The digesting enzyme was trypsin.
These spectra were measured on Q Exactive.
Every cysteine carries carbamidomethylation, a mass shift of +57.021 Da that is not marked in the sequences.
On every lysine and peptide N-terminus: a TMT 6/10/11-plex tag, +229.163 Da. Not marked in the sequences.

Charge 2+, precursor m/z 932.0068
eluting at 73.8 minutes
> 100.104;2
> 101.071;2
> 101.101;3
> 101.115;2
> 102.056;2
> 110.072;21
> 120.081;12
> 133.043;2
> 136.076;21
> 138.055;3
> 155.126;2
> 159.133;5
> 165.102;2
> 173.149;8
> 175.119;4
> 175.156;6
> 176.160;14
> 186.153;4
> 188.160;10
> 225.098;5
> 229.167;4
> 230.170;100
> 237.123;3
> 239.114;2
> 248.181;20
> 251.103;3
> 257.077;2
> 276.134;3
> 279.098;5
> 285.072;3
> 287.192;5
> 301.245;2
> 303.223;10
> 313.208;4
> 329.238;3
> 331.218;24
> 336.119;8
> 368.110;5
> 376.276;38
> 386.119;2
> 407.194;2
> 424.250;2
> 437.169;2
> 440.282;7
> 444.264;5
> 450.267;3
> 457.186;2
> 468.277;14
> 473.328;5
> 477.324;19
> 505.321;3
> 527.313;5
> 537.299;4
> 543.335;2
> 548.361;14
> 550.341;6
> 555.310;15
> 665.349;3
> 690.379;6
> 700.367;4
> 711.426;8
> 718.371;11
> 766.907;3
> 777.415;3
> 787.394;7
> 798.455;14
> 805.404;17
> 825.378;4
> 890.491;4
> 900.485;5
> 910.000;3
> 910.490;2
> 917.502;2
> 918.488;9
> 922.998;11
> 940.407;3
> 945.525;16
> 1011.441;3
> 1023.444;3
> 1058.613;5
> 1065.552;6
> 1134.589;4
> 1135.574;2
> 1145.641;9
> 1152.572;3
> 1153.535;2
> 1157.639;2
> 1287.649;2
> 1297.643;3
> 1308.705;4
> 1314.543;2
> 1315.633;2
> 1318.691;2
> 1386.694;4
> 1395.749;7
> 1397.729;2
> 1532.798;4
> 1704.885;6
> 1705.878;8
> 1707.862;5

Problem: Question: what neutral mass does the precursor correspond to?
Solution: It comes to 1861.999 Da, via (m/z − 1.00728) × 2.

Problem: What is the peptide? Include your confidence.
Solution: THSYSIFSYATK, very high

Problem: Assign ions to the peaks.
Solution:
mz,ion
230.170,whole tag
376.276,y1
331.218,b1
110.072,imm. H
136.076,imm. Y
477.324,y2
805.404,b5
945.525,y6
555.310,b3
468.277,b2
548.361,y3
798.455,y5
120.081,imm. F
922.998,precursor-H2O²⁺
718.371,b4
303.223,a1
1145.641,y8
918.488,b6
711.426,y4
440.282,a2
1395.749,y10
787.394,b5-H2O
1065.552,b7
690.379,a4
225.098,int HS
900.485,b6-H2O
527.313,a3
1058.613,y7
890.491,a6
537.299,b3-H2O
1308.705,y9
1386.694,b10
700.367,b4-H2O
1134.589,b8-H2O
1532.798,y11
777.415,a5
1297.643,b9-H2O
251.103,int SY
450.267,b2-H2O
766.907,y11²⁺